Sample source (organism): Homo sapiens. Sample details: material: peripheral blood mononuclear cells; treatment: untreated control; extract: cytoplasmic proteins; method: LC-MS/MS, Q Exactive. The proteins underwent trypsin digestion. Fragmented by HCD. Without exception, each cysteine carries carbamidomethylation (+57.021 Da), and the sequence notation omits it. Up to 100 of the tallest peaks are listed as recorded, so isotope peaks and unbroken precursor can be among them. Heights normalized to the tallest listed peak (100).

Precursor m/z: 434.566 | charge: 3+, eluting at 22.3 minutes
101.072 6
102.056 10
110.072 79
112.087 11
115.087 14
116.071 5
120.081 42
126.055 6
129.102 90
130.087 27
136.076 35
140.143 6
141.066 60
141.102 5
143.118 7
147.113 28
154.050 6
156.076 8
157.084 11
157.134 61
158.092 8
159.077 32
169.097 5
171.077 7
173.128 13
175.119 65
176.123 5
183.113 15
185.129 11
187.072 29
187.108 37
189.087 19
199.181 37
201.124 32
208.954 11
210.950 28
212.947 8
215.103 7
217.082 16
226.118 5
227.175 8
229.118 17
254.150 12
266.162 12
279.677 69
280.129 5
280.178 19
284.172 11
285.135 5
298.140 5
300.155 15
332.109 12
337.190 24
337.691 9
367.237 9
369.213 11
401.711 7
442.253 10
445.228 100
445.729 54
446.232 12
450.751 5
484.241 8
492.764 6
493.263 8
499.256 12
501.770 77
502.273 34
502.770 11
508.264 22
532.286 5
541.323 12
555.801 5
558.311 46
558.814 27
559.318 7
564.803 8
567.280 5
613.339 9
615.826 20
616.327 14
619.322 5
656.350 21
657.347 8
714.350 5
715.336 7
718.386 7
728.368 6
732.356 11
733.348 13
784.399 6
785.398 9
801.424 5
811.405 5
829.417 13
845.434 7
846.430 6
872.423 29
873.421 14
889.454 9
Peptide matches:
1. ADLISEDVQRR (firm)
PTMs: none; Matched intensity: 45%; From protein: Rho guanine nucleotide exchange factor 1 (ARHGEF1, Q92888); Position in protein: 127-137; Observed mass: 1300.676 Da; Order not shown by the fragments: V8-R10
Peak assignments:
445.228 y7++
501.770 y8++
279.677 y4++
175.119 y1
445.729 y7++ M+1
558.311 y9++
502.273 y8++ M+1
159.077 a2
872.423 y7-NH3
187.072 b2
558.814 y9++ M+1
337.190 y5++
656.350 y5-NH3
615.826 y10++
280.178 y4++ M+1
300.155 b3
616.327 y10++ M+1
873.421 y7-NH3 M+1
332.109 internal-SED
446.232 y7++ M+2
541.323 y4-NH3
502.770 y8++ M+2
112.087 R-NH3 immonium
102.056 E immonium
442.253 y3-NH3
337.691 y5++ M+1
889.454 y7
785.398 y6-NH3
158.092 y1-NH3
559.318 y9++ M+2
401.711 y6++
492.764 y8-H2O++
784.399 y6-H2O
101.072 Q immonium
176.123 y1 M+1